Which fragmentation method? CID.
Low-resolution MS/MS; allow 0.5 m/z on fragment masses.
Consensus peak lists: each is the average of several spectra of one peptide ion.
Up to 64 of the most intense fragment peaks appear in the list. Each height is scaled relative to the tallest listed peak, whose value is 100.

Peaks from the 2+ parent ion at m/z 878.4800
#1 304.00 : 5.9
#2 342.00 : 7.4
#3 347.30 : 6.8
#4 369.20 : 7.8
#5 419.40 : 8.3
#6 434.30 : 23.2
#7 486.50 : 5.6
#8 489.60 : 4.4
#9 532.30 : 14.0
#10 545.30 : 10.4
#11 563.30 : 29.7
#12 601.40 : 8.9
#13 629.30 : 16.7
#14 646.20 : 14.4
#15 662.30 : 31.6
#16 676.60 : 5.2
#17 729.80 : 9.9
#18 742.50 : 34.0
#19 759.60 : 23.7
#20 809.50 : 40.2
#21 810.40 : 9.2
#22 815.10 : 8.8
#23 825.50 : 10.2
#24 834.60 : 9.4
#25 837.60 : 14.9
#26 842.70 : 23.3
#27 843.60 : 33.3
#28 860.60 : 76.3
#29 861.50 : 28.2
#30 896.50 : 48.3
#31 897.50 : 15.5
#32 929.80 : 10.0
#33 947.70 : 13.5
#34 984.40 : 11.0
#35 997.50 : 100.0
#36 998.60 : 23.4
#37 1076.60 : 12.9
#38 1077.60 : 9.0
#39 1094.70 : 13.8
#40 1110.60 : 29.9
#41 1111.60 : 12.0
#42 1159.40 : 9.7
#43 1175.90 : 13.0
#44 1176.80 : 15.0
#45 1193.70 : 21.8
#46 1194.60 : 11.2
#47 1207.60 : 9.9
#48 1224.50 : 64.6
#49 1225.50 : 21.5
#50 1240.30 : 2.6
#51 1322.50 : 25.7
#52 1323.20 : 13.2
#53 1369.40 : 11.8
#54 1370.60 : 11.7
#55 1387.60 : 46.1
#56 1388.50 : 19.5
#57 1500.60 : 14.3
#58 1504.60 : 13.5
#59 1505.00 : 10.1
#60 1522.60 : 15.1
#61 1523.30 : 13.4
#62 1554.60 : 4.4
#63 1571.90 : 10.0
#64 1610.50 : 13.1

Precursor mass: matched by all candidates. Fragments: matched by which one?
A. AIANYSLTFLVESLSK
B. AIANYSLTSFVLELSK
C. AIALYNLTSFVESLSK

Chosen: C (AIALYNLTSFVESLSK).

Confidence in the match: confident, 99%
Ion assignments:
y3 347.30
y4 434.30
y5 563.30
y6 662.30
y7 809.50
y8 896.50
y9 997.50
y10 1110.60
y11 1224.50
y12 1387.60
y13 1500.60
y14 1571.90
b4 369.20
b5 532.30
b6 646.20
b7 759.60
b8 860.60
b9 947.70
b10 1094.70
b11 1193.70
b12 1322.50
y5-H2O 545.30
y11-NH3 1207.60
y14-NH3 1554.60
b6-NH3 629.30
b7-NH3 742.50
b10-H2O 1076.60
y7+i 810.40
b8+i 861.50
y8+i 897.50
y9+i 998.60
y10+i 1111.60
b11+i 1194.60
y11+i 1225.50
y12+i 1388.50